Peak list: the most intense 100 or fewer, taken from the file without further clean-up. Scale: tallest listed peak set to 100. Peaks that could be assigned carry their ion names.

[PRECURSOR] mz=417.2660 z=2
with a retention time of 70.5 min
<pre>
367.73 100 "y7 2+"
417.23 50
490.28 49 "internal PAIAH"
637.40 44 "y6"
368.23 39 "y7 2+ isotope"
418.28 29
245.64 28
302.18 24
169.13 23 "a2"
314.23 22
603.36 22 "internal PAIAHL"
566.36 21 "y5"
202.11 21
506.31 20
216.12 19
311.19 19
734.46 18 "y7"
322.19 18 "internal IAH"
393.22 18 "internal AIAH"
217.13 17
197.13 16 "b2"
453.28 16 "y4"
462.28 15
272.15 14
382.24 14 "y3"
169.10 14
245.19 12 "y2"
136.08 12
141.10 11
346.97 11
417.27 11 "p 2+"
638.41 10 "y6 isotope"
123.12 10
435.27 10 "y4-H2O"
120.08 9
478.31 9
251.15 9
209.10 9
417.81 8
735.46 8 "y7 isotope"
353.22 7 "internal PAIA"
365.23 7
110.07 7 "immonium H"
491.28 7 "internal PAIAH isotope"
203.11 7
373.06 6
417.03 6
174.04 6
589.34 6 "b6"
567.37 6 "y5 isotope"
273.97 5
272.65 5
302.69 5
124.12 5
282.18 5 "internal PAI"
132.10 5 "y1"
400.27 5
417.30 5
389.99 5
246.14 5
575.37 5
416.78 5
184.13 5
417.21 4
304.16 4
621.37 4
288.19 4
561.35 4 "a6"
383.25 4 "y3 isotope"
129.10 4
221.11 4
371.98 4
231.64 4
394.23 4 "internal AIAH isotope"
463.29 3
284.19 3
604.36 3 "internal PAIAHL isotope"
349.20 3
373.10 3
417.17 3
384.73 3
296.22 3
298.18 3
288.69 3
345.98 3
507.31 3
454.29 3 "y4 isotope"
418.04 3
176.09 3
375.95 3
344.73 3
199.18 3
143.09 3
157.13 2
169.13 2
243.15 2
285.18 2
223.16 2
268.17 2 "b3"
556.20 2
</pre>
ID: VPAIAHLI
Conf.: 99%
Alternatives: none
Modifications: none | Precursor mass error: +0.4 ppm | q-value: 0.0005 | Protein: Probable serine carboxypeptidase CPVL (CPVL, Q9H3G5) | Protein's organism: Homo sapiens | Order taken from the database: none

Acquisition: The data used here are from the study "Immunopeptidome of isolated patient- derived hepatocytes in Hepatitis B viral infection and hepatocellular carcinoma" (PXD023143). Sample origin: Homo sapiens. Experimental condition: extract: HLA-I bound peptides (immunoprecipitation). Keep in mind that nobody digested this sample with a protease before measuring it. Spectra were recorded on Orbitrap Fusion Lumos using HCD fragmentation.